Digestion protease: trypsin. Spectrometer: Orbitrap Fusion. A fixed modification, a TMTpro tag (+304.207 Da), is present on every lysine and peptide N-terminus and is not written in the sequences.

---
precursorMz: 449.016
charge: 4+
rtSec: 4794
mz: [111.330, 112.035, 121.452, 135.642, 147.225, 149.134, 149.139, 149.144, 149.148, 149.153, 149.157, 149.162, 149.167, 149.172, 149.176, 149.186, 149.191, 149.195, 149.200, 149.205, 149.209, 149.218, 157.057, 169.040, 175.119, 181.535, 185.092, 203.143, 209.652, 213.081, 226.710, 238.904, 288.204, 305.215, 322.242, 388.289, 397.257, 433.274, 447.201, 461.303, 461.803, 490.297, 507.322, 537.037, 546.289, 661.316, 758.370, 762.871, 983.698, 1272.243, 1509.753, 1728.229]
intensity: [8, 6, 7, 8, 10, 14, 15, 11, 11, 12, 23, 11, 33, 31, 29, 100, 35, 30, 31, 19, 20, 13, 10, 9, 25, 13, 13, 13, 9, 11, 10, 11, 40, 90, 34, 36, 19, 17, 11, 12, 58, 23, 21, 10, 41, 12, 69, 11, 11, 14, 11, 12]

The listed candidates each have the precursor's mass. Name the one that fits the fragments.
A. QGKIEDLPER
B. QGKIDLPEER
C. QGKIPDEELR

QGKIPDEELR, choice C. b and y ions with a match: 5 for A, 5 for B and 8 for C.

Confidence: confident, 99%
Ion assignments: y1+ at 175.119; y2+ at 288.204; whole tag at 305.215; b1+ at 433.274; b3++ at 461.803; b2+ at 490.297; y4+ at 546.289; y5+ at 661.316; y6+ at 758.370